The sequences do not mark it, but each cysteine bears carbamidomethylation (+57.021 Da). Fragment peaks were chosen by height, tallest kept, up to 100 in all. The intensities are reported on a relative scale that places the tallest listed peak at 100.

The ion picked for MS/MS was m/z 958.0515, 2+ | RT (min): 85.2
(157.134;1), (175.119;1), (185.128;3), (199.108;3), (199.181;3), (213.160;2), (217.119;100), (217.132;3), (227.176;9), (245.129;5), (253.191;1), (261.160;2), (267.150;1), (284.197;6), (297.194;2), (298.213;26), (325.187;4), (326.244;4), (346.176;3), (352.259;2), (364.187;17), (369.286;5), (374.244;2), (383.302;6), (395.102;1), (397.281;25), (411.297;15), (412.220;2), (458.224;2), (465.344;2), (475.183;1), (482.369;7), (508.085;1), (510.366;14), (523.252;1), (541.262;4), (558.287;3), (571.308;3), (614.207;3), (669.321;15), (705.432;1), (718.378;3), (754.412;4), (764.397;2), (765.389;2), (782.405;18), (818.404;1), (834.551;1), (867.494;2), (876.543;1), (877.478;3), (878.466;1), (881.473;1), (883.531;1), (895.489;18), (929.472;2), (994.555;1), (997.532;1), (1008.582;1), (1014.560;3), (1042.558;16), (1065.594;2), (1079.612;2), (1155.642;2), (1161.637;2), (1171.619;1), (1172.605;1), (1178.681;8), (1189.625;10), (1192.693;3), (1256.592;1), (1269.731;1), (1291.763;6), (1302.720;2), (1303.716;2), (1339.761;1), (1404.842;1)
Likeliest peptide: ILALVPGGISEQILFFPT, confident
Theoretical neutral mass: 1914.0866 Da | Matched intensity: 63% | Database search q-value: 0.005 | Protein match: Slr0606 protein (slr0606, P74753) | Organism: Synechocystis sp. | Precursor neutral mass: 1914.088 Da | Order not fixed by the main ion series: P6-I9, S10-Q12, P17-T18
Peak assignments:
217.119: y2
364.187: y3
227.176: b2
298.213: b3
411.297: b4
510.366: b5
834.551: b9
1178.681: b12
1291.763: b13
1404.842: b14
199.108: y2-H2O
346.176: y3-H2O
199.181: a2
383.302: a4
482.369: a5
157.134: int. LA-CO
185.128: int. LA
213.160: int. LV
217.132: int. FP-CO
245.129: int. FP
261.160: int. LF
284.197: int. ALV
325.187: int. PGGI
374.244: int. ILF
397.281: int. LALV
412.220: int. PGGIS
458.224: int. ISEQ
541.262: int. PGGISE

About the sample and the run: Species sampled: Synechocystis sp. PCC 6803 substr. GT-I. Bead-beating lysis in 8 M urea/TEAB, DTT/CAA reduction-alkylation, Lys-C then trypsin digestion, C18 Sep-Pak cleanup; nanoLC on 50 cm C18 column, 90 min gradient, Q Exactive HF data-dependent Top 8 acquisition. The sample: strain: PCC 6803 substrain GT-I; material: cells; medium: BG-11; setting: turbidostat photobioreactor, artificial day-night light regime, 7% CO2. Cleaved with trypsin. Mass spectrometer Q Exactive HF, fragmentation HCD.